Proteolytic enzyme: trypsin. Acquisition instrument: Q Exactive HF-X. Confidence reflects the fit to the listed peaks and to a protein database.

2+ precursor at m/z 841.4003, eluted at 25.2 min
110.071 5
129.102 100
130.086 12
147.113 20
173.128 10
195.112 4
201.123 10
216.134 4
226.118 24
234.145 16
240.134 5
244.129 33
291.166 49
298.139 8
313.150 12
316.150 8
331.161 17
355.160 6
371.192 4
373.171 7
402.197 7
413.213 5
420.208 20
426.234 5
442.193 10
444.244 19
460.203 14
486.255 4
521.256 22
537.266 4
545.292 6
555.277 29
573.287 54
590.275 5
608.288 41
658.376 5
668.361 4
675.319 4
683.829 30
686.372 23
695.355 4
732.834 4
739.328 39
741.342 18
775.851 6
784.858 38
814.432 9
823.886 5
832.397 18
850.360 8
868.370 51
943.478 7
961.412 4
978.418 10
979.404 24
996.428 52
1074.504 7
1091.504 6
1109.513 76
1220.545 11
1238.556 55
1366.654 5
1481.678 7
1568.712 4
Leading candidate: ISDKELQEMSTEGSK
Estimated probability: 99%
Modified residues: none
Explained intensity: 94%
Backbone bonds with an ion: 14 of 14
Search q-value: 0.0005
Interpreted peaks:
| m/z | ion |
|---|---|
| 129.102 | y1-H2O |
| 1109.513 | y10 |
| 1238.556 | y11 |
| 573.287 | b5 |
| 996.428 | y9 |
| 868.370 | y8 |
| 291.166 | y3 |
| 608.288 | y6 |
| 739.328 | y7 |
| 784.858 | y14^2+ |
| 244.129 | int(DK) |
| 683.829 | y12^2+ |
| 555.277 | b5-H2O |
| 979.404 | y9-NH3 |
| 686.372 | b6 |
| 521.256 | y5 |
| 420.208 | y4 |
| 147.113 | y1 |
| 444.244 | b4 |
| 741.342 | y13^2+ |
| 832.397 | prec-H2O^2+ |
| 331.161 | int(SDK) |
| 234.145 | y2 |
| 460.203 | int(SDKE) |
| 313.150 | int(SDK-H2O) |
| 130.086 | y1-NH3 |
| 1220.545 | y11-H2O |
| 201.123 | b2 |
| 173.128 | a2 |
| 978.418 | y9-H2O |
| 814.432 | b7 |
| 850.360 | y8-H2O |
| 316.150 | b3 |
| 298.139 | b3-H2O |
| 1074.504 | b9 |
| 1481.678 | y13 |
| 943.478 | b8 |
| 373.171 | int(DKE) |
| 402.197 | y4-H2O |
| 355.160 | int(DKE-H2O) |
| 775.851 | y14-H2O^2+ |
| 1091.504 | y10-H2O |
| 545.292 | a5 |
| 658.376 | a6 |
| 426.234 | b4-H2O |
| 1366.654 | y12 |
| 590.275 | y6-H2O |
| 486.255 | int(DKEL) |
| 216.134 | y2-H2O |
| 371.192 | int(ELQ) |
| 675.319 | y12-NH3^2+ |
| 732.834 | y13-NH3^2+ |
| 1568.712 | y14 |
| 668.361 | b6-H2O |